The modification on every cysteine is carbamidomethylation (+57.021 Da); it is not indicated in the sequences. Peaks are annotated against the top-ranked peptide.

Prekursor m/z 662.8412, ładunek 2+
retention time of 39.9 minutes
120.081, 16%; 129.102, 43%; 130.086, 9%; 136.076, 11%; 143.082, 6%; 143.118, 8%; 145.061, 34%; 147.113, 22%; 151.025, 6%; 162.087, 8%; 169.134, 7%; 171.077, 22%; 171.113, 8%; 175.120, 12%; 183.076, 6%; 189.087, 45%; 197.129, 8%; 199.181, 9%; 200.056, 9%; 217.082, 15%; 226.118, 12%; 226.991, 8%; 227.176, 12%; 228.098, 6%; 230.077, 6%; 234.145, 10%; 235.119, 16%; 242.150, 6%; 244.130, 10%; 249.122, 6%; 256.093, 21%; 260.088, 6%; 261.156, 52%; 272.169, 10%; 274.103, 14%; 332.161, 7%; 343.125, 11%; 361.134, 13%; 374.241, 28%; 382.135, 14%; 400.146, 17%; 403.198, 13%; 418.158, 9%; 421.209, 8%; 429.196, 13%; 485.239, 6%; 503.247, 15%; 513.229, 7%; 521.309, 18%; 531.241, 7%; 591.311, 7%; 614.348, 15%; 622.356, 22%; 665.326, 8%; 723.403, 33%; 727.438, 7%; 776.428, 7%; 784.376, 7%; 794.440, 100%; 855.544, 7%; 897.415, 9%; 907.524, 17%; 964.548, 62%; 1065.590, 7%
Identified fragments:
  147.113 y1 +K
  261.156 y2 +N
  374.241 y3 +I
  521.309 y4 +F
  622.356 y5 +T
  723.403 y6 +T
  794.440 y7 +A
  907.524 y8 +I
  964.548 y9 +G
  1065.590 y10 +T
  145.061 b2 +SG
  260.088 b3 +N(deam)
  361.134 b4 +T
  418.158 b5 +G
  531.241 b6 +I
  129.102 y1-18
  130.086 y1-17
  244.130 y2-17
  776.428 y7-18
  343.125 b4-18
  400.146 b5-18
  513.229 b6-18
  503.247 a6
  143.118 int. GI-28
  171.113 int. GI
  189.087 int. N(deam)T-28
  217.082 int. N(deam)T
  242.150 int. GIA
  249.122 int. TF
  256.093 int. GN(deam)T-18
  274.103 int. GN(deam)T
  421.209 int. ATTF
  120.081 F immonium
Possible sequences:
* SGN(deam)TGIATTFINK, probability 98%
Modified residues: deamidation on N3 | Matched intensity: 70% | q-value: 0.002 | Protein: Probable ATP-dependent RNA helicase DDX41 (DDX41, Q9UJV9) | Species: Homo sapiens | Neutral mass: 1323.668 Da

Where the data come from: The sample was taken from Homo sapiens. The peptides come from proteins digested with trypsin. Tandem mass spectra were obtained on Orbitrap Exploris 480 by means of HCD fragmentation.